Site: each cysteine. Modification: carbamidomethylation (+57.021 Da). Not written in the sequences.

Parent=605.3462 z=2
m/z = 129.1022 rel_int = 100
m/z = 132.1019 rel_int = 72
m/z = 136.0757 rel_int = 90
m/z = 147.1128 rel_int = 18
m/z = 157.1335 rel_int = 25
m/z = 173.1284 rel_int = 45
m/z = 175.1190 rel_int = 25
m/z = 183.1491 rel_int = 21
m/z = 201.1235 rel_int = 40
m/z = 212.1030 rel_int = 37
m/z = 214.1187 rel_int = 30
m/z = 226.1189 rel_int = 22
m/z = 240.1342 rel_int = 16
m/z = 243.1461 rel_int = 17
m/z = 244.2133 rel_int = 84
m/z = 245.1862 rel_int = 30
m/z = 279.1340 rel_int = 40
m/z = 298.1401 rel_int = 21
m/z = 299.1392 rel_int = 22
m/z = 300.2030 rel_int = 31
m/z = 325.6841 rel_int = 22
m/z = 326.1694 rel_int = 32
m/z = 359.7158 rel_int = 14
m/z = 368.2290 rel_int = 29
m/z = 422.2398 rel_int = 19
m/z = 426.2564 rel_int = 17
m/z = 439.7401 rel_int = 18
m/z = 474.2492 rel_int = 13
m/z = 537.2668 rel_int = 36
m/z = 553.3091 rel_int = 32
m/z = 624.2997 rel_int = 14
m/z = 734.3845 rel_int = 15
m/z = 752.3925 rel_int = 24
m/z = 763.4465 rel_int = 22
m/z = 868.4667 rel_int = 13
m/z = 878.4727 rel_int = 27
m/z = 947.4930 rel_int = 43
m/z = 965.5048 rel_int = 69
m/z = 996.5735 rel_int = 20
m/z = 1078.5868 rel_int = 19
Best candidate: VNKPNPIDSLL
ID confidence: 99%
Molecular formula: C54H92N14O17
Calculated monoisotopic mass: 1208.6765 Da
Intensity explained: 40%
Bond coverage: 7 of 10
Organism: Entamoeba histolytica
Measured neutral mass: 1208.678 Da
Order not shown by the fragments: V1-N2, K3-N5
Marked peaks: 132.1019 -> y1 +L, 245.1862 -> y2 +L, 996.5735 -> y9, 214.1187 -> b2 +VN, 553.3091 -> b5 +KPN, 325.6841 -> b6++ +P, 763.4465 -> b7 +I, 878.4727 -> b8 +D, 439.7401 -> b8++, 965.5048 -> b9 +S, 1078.5868 -> b10 +L, 422.2398 -> b4-NH3, 947.4930 -> b9-H2O, 474.2492 -> b9-H2O++, 326.1694 -> int PID, 537.2668 -> int PNPID, 624.2997 -> int PNPIDS

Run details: The sample derives from Entamoeba histolytica HM-1:IMSS. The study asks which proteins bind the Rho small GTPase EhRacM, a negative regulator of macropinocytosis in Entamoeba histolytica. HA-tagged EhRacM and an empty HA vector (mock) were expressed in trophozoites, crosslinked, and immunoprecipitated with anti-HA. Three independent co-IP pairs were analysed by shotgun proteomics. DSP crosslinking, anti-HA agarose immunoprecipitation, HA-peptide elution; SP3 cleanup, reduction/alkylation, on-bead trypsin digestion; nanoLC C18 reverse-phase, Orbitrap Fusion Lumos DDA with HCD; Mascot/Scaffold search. Sample conditions: strain: HM-1:IMSS; material: trophozoites; genotype: HA-EhRacM overexpression; treatment: DSP crosslinking; medium: BIS medium; extract: anti-HA co-immunoprecipitation eluate. The proteins were cleaved with trypsin. MS used: Orbitrap Fusion Lumos.